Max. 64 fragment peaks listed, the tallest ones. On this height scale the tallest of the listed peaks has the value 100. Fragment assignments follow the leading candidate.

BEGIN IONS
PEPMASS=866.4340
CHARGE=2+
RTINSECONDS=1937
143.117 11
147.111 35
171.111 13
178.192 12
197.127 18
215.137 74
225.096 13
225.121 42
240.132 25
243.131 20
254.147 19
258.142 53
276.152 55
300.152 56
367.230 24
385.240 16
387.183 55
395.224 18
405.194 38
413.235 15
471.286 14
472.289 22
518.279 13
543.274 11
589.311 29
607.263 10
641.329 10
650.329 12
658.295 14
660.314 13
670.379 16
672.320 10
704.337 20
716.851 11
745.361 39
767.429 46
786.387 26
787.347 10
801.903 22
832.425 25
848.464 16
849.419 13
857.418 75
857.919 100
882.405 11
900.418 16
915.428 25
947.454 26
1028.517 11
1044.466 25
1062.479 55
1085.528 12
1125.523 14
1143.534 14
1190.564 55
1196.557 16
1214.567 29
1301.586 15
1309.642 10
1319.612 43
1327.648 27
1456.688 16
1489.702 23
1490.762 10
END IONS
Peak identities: {"143.12": "LG-CO internal", "147.11": "y1", "171.11": "LG internal", "215.14": "a2", "225.12": "b2-H2O", "243.13": "b2", "258.14": "y2-H2O", "276.15": "y2", "300.15": "b3", "385.24": "a4", "387.18": "y3-H2O", "395.22": "b4-H2O", "405.19": "y3", "413.24": "b4", "518.28": "y4", "589.31": "y5", "660.31": "y11(2+)", "670.38": "b6", "704.34": "y6", "716.85": "y12(2+)", "745.36": "y13(2+)", "801.90": "y14(2+)", "832.43": "y7", "857.42": "precursor-H2O(2+)", "857.92": "precursor-NH3(2+)", "882.41": "b8-H2O", "900.42": "b8", "947.45": "y8", "1028.52": "b9", "1044.47": "y9-H2O", "1062.48": "y9", "1125.52": "b10-H2O", "1143.53": "b10", "1190.56": "y10", "1196.56": "b11-H2O", "1214.57": "b11", "1301.59": "y11-H2O", "1309.64": "b12-H2O", "1319.61": "y11", "1327.65": "b12", "1456.69": "b13", "1489.70": "y13"}
Candidates:
#1 ELGLEKDDKDAIEEK - 99%
Molecular formula: C73H122N18O30
Calculated monoisotopic mass: 1730.8574 Da
Bond coverage: 14 of 14
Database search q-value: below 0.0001
Observed mass: 1730.853 Da
Residues whose order the peaks leave open: none

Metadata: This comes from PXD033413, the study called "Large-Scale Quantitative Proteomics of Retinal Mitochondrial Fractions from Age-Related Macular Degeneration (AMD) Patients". Sample organism: Homo sapiens. Conditions of this sample: material: retinal pigment epithelium, organelle-enriched fraction; clinical group: early AMD (Minnesota Grading System stage 2). Proteolysis: trypsin. The mass spectrometer was Orbitrap Fusion Lumos.